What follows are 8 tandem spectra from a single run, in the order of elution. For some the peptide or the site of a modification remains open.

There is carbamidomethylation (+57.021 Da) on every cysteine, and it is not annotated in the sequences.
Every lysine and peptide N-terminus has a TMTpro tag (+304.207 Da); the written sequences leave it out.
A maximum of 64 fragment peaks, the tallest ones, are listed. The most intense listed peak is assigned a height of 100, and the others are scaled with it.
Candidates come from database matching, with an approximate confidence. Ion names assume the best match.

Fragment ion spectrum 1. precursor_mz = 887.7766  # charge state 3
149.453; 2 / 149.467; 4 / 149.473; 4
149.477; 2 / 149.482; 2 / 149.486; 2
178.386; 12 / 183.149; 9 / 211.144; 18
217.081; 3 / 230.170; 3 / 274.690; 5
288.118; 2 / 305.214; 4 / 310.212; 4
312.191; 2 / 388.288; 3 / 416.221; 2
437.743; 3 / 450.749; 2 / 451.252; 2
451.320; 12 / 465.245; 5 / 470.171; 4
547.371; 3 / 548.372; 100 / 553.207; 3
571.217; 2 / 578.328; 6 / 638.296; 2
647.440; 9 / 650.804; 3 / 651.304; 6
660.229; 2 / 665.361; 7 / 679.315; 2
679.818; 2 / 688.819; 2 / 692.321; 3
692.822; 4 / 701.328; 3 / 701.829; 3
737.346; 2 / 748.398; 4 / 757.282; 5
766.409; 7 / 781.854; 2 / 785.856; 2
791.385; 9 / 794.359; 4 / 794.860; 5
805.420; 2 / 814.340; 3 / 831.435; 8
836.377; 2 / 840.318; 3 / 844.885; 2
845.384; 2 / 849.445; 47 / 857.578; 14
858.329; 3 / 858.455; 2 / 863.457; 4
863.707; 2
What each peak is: {"451.320": "y1 +K", "548.372": "y2 +P", "274.690": "y2++", "647.440": "y3 +V", "857.578": "y5 +PL", "465.245": "b1 +C", "578.328": "b2 +L", "665.361": "b3 +S", "766.409": "b4 +T", "748.398": "b4-H2O", "849.445": "b5-H3PO4", "183.149": "internal PL-CO", "211.144": "internal PL", "217.081": "internal DT", "288.118": "internal DTA", "310.212": "internal PLV", "312.191": "internal TPL", "470.171": "internal PPCD", "571.217": "internal PPCDT", "660.229": "internal PCDTAD", "305.214": "intact tag"}
Call: CLSTT[Phospho]PPCDTADTPLVPK (fairly high)

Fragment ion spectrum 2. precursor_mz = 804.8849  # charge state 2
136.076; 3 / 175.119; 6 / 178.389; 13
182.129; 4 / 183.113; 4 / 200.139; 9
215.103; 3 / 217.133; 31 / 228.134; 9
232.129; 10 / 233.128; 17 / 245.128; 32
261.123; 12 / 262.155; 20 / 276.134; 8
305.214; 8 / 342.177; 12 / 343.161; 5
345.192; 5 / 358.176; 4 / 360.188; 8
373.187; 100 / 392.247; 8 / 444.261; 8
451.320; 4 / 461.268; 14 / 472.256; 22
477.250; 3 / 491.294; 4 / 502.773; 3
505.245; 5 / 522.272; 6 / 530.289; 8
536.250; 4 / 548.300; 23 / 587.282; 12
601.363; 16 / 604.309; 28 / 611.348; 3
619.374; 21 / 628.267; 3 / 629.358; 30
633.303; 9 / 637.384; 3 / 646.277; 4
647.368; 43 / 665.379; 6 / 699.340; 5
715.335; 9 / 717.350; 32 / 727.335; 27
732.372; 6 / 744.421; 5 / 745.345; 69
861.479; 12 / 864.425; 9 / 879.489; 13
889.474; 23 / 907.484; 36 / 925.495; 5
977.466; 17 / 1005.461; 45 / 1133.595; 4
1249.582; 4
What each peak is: {"232.129": "y2 +VN", "360.188": "y3 +Q", "604.309": "y5 +PF", "864.425": "y7 +PY", "392.247": "b1 +S", "646.277": "b3 +S[Phospho]S", "745.345": "b4 +V", "1005.461": "b6 +PY", "1249.582": "b8 +PF", "215.103": "y2-NH3", "342.177": "y3-H2O", "343.161": "y3-NH3", "587.282": "y5-NH3", "461.268": "b2-H3PO4", "548.300": "b3-H3PO4", "628.267": "b3-H2O", "647.368": "b4-H3PO4", "727.335": "b4-H2O", "744.421": "b5-H3PO4", "907.484": "b6-H3PO4", "717.350": "a4", "977.466": "a6", "358.176": "internal PYP", "373.187": "internal PFQ", "472.256": "internal PFQV", "505.245": "internal PYPF", "536.250": "internal YPFQ", "633.303": "internal PYPFQ", "732.372": "internal PYPFQV", "136.076": "Imm-Y", "305.214": "intact tag"}
Call: SS[Phospho]SVPYPFQVN (fairly high)

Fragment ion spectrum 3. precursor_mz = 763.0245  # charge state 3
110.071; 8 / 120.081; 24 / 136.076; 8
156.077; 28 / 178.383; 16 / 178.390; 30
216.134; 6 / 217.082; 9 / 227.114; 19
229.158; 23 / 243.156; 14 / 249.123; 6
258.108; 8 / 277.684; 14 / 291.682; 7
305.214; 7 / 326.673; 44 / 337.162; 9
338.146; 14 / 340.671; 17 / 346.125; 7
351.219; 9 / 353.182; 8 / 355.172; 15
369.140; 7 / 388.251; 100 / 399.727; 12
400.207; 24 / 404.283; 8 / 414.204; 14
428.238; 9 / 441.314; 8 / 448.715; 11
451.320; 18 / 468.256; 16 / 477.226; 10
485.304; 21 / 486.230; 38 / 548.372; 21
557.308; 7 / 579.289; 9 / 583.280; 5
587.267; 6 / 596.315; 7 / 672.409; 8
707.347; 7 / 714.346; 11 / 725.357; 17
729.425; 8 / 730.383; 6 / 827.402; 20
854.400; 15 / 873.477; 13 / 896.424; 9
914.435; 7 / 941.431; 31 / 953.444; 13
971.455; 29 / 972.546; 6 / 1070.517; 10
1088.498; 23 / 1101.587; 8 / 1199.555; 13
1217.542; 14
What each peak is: {"156.077": "y1 +H", "227.114": "y2 +A", "355.172": "y3 +Q", "468.256": "y4 +L", "596.315": "y5 +Q", "725.357": "y6 +E", "854.400": "y7 +E", "941.431": "y8 +S", "1088.498": "y9 +F", "1217.542": "y10 +E", "486.230": "b1 +T[Phospho]", "583.280": "b2 +P", "827.402": "b4 +PF", "914.435": "b5 +S", "971.455": "b6 +G", "1070.517": "b7 +V", "337.162": "y3-H2O", "338.146": "y3-NH3", "579.289": "y5-NH3", "707.347": "y6-H2O", "485.304": "b2-H3PO4", "729.425": "b4-H3PO4", "896.424": "b5-H2O", "873.477": "b6-H3PO4", "953.444": "b6-H2O", "972.546": "b7-H3PO4", "1101.587": "b8-H3PO4", "217.082": "internal SE", "258.108": "internal EQ", "346.125": "internal SEE", "110.071": "Imm-H", "120.081": "Imm-F", "305.214": "intact tag"}
Call: T[Phospho]PPFSGVEFSEEQLQAH (high)

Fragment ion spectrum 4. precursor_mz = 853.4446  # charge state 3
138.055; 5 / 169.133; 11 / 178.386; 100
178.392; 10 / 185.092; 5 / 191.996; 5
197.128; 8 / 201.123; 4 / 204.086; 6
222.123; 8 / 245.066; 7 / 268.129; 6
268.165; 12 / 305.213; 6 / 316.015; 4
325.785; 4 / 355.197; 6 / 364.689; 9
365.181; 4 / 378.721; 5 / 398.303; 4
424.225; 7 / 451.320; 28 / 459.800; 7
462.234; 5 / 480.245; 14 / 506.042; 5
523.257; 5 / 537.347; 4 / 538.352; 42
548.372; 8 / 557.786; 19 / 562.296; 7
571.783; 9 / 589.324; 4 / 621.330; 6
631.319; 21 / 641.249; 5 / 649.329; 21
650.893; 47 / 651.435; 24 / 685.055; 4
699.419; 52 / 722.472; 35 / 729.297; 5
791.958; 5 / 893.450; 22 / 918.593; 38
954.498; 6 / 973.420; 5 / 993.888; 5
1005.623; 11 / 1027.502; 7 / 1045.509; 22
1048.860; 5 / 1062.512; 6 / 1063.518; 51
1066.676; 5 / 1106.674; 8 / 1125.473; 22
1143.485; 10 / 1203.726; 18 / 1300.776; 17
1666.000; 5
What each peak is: {"451.320": "y1 +K", "538.352": "y2 +S", "651.435": "y3 +L", "722.472": "y4 +A", "918.593": "y6 +PV", "459.800": "y6++", "1005.623": "y7 +S", "1106.674": "y8 +T", "1203.726": "y9 +P", "1300.776": "y10 +P", "650.893": "y10++", "699.419": "y11++ +P", "562.296": "b2 +PC", "729.297": "b3 +S[Phospho]", "973.420": "b5 +PF", "631.319": "b3-H3PO4", "1063.518": "b7-H3PO4", "1143.485": "b7-H2O", "169.133": "internal PV-CO", "185.092": "internal SP", "197.128": "internal PV", "201.123": "internal LS", "268.165": "internal PVA", "355.197": "internal SPVA", "480.245": "internal PPPTS", "305.213": "intact tag"}
Call: PCS[Phospho]PFSTPPPTSPVALSK (medium) or PCSPFS[Phospho]TPPPTSPVALSK (very low) or PCSPFST[Phospho]PPPTSPVALSK (very low)
Too few site-determining ions to place the modification firmly.

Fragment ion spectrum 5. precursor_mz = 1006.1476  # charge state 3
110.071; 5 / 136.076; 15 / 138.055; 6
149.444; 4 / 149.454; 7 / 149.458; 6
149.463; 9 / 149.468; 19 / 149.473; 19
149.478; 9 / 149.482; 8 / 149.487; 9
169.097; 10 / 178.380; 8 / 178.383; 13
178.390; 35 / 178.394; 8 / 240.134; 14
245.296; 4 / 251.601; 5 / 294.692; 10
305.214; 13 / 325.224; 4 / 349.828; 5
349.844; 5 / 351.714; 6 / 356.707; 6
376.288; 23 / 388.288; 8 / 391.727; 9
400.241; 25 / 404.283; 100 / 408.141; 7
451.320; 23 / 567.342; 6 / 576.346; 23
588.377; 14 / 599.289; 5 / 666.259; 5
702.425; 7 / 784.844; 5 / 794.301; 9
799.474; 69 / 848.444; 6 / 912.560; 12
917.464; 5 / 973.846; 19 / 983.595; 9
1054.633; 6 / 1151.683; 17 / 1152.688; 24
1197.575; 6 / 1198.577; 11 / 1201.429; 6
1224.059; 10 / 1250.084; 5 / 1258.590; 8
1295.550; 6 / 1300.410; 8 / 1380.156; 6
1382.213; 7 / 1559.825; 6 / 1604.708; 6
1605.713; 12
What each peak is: {"451.320": "y1 +K", "588.377": "y2 +H", "294.692": "y2++", "702.425": "y3 +N", "351.714": "y3++", "799.474": "y4 +P", "400.241": "y4++", "912.560": "y5 +L", "983.595": "y6 +A", "1054.633": "y7 +A", "1151.683": "y8 +P", "576.346": "y8++", "404.283": "b1 +V", "1295.550": "b8", "391.727": "y4-NH3++", "848.444": "b5-H3PO4", "1197.575": "b8-H3PO4", "1604.708": "b11-H3PO4", "376.288": "a1", "169.097": "internal PA", "240.134": "internal PAA", "408.141": "internal DYE", "110.071": "Imm-H", "136.076": "Imm-Y", "305.214": "intact tag", "1152.688": "y8 13C"}
Call: VPS[Phospho]YDSFDYEDYPAALPNHK (fairly high) or VPSYDS[Phospho]FDYEDYPAALPNHK (very low)
Too few site-determining ions to place the modification firmly.

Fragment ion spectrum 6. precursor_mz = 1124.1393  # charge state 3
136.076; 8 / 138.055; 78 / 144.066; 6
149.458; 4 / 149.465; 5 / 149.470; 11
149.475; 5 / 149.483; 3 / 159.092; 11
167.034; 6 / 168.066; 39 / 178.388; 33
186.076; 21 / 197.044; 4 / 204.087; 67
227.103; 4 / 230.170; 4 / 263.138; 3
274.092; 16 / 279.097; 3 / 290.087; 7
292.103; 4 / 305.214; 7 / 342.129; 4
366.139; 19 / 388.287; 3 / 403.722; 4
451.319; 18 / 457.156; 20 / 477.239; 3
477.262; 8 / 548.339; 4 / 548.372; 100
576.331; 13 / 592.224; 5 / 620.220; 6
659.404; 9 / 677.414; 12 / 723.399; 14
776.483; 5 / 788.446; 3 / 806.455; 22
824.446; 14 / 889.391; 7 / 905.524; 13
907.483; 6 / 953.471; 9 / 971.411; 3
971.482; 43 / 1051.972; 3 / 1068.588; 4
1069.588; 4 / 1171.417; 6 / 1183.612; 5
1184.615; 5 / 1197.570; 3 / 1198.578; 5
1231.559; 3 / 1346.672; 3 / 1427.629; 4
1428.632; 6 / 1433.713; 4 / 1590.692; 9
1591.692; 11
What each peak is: {"451.319": "y1 +K", "548.372": "y2 +P", "677.414": "y3 +E", "806.455": "y4 +E", "905.524": "y5 +V", "1068.588": "y6 +Y", "1183.612": "y7 +D", "1346.672": "y8 +Y", "477.262": "b2 +GD", "576.331": "b3 +V", "723.399": "b4 +F", "824.446": "b5 +T", "971.482": "b6 +M[Oxidation]", "1197.570": "b8 +PE", "1427.629": "b10 +DD", "659.404": "y3-H2O", "788.446": "y4-H2O", "907.483": "b6-CH4SO", "953.471": "b6-H2O", "548.339": "a3", "227.103": "internal PE", "263.138": "internal YV", "279.097": "internal YD", "342.129": "internal PED", "457.156": "internal PEDD", "136.076": "Imm-Y", "159.092": "Imm-W", "305.214": "intact tag", "1069.588": "y6 13C", "1184.615": "y7 13C", "1198.578": "b8 13C", "1428.632": "b10 13C"}
Call: GDVFTM[Oxidation]PEDDY[Phospho]WS[Phospho]YDYVEEPK selected as M+1 (low) or GDVFTM[Oxidation]PEDDYWS[Phospho]Y[Phospho]DYVEEPK selected as M+1 (low)
Too few site-determining ions to place the modification firmly.

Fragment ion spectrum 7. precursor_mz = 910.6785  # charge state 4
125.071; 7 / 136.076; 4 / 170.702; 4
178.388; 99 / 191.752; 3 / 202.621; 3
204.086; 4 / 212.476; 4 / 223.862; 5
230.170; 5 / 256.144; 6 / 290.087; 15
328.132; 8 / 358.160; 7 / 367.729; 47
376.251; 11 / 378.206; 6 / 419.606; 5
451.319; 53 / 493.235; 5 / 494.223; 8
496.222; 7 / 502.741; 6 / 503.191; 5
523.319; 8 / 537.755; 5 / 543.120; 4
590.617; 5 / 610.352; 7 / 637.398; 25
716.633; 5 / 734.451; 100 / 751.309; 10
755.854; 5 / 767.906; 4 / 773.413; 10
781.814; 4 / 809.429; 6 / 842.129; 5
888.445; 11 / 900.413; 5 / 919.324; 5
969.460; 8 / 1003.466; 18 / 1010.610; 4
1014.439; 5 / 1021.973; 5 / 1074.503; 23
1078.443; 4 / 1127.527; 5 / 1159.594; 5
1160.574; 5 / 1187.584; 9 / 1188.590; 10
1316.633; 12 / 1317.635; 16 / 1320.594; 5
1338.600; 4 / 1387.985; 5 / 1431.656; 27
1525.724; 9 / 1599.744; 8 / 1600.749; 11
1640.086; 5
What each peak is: {"451.319": "y1 +K", "637.398": "y2 +W", "734.451": "y3 +P", "367.729": "y3++", "376.251": "b1 +A", "523.319": "b2 +F", "610.352": "b3 +S", "773.413": "b4 +Y", "888.445": "b5 +D", "1003.466": "b6 +D", "1074.503": "b7 +A", "1187.584": "b8 +L", "1316.633": "b9 +E", "1431.656": "b10 +D", "1599.744": "b12 +PA", "1159.594": "a8", "358.160": "internal LED", "494.223": "internal PPPSD", "136.076": "Imm-Y", "1188.590": "b8 13C", "1317.635": "b9 13C", "1600.749": "b12 13C"}
Call: AFSYDDALEDPAPM[Oxidation]T[Phospho]PPPSDMGSIPWK (low) or AFSYDDALEDPAPM[Oxidation]TPPPSDMGS[Phospho]IPWK (very low) or AFSYDDALEDPAPMTPPPSDM[Oxidation]GS[Phospho]IPWK (very low) or AFSYDDALEDPAPM[Oxidation]TPPPS[Phospho]DMGSIPWK (very low)
Too few site-determining ions to place the modification firmly.

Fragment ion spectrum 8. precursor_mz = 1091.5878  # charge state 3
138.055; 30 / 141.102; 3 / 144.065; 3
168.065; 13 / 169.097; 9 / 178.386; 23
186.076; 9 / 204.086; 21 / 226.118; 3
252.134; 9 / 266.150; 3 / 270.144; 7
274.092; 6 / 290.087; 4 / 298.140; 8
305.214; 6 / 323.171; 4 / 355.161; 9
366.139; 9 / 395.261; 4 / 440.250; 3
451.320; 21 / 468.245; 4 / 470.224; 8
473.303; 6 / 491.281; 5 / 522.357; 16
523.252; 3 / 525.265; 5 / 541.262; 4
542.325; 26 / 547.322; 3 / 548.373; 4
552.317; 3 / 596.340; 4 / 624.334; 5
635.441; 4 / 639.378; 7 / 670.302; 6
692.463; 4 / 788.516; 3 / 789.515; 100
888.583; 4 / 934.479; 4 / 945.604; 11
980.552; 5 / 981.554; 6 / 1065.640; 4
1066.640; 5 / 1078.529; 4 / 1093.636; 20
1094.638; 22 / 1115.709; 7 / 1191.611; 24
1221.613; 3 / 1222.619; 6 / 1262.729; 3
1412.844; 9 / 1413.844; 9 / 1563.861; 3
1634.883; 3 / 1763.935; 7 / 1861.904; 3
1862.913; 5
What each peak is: {"451.320": "y1 +K", "522.357": "y2 +A", "635.441": "y3 +L", "692.463": "y4 +G", "789.515": "y5 +P", "395.261": "y5++", "888.583": "y6 +V", "945.604": "y7 +G", "1115.709": "y9 +GL", "1412.844": "y12 +PAE", "473.303": "b2 +PA", "1078.529": "b7", "1191.611": "b8 +L", "542.325": "b3-H3PO4", "639.378": "b4-H3PO4", "980.552": "b7-H3PO4", "1093.636": "b8-H3PO4", "141.102": "internal PA-CO", "169.097": "internal PA", "252.134": "internal PAT-H2O", "270.144": "internal PAT", "298.140": "internal AEP", "355.161": "internal PAEG", "468.245": "internal PAEGL", "470.224": "internal PATAE", "525.265": "internal PAEGLG", "541.262": "internal PATAEA", "552.317": "internal PPPFL", "305.214": "intact tag", "1094.638": "b8-H3PO4 13C", "1413.844": "y12 13C"}
Call: PAS[Phospho]PPPFLPATAEAEPAEGLGVPGLAK (high)

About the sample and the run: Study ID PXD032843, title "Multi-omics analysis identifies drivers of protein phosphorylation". Species sampled: Mus musculus. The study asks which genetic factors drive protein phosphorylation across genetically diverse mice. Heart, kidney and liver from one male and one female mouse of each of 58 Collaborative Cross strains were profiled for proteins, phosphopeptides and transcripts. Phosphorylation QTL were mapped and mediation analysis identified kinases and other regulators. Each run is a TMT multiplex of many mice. Recorded for this sample: strain: Collaborative Cross strains (mixed in multiplex); material: kidney; treatment: fasted 6 hours; extract: Fe-NTA phosphopeptide enrichment; multiplexed samples: male and female mice of 58 Collaborative Cross strains plus pooled reference. The sample was digested using trypsin. Peptide fragmentation: HCD.